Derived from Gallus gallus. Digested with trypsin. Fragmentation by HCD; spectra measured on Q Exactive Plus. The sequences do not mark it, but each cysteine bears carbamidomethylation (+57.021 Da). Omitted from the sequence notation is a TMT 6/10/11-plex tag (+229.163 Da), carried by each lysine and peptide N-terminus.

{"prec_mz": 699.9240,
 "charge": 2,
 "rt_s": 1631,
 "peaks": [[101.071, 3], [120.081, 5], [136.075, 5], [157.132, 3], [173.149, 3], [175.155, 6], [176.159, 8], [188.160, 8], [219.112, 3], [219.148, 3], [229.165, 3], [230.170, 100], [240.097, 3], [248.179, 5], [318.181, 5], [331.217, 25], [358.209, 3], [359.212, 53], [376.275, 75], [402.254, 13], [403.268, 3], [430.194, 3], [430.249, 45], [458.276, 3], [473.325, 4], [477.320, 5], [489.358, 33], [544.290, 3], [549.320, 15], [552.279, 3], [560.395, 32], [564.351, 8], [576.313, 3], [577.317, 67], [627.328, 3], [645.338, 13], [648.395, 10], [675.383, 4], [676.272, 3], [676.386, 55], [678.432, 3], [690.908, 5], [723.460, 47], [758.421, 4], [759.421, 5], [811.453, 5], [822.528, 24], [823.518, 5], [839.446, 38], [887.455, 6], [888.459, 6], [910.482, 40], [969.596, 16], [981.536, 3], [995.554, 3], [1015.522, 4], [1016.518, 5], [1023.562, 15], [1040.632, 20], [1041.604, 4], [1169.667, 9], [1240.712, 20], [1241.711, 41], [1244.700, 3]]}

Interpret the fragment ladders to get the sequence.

The precursor appears at m/z 699.9240 with charge 2+; its neutral mass is 1397.833 Da.

y ions in order from the C-terminus, measured from water plus a proton (19.018):
y1 376.275: +357.257 = K(+229.16)
y2 489.358: +113.083 = L/I
y3 560.395: +71.037 = A
y4 723.460: +163.065 = Y
y5 822.528: +99.068 = V
y6 969.596: +147.068 = F
y7 1040.632: +71.036 = A
From the final y ion to the full peptide (MH+): 358.21 = E with the terminal +229.16

The b ions, taken from the N-terminus, build up from a proton (1.007):
b1 359.212: +358.205 = E with the terminal +229.16
b2 430.249: +71.037 = A
b3 577.317: +147.068 = F
b4 676.386: +99.069 = V
b5 839.446: +163.060 = Y
b6 910.482: +71.036 = A
b7 1023.562: +113.080 = L/I
Gap between the last b ion and the whole peptide (MH+, less water): 357.27 = K(+229.16)

Sequence matched: EAFVYAIK (theoretical mass 1397.832 Da). The steps do not tell L from I, so the letters chosen there are not shown by the ladders.

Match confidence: high
Explained peaks: 230.170 -> tag ion, 376.275 -> y1, 577.317 -> b3, 676.386 -> b4, 359.212 -> b1, 723.460 -> y4, 430.249 -> b2, 910.482 -> b6, 839.446 -> b5, 489.358 -> y2, 560.395 -> y3, 331.217 -> a1, 822.528 -> y5, 1040.632 -> y7, 969.596 -> y6, 1023.562 -> b7, 549.320 -> a3, 402.254 -> a2, 648.395 -> a4, 811.453 -> a5, 120.081 -> imm F, 136.075 -> imm Y, 318.181 -> internal AFV, 219.112 -> internal AF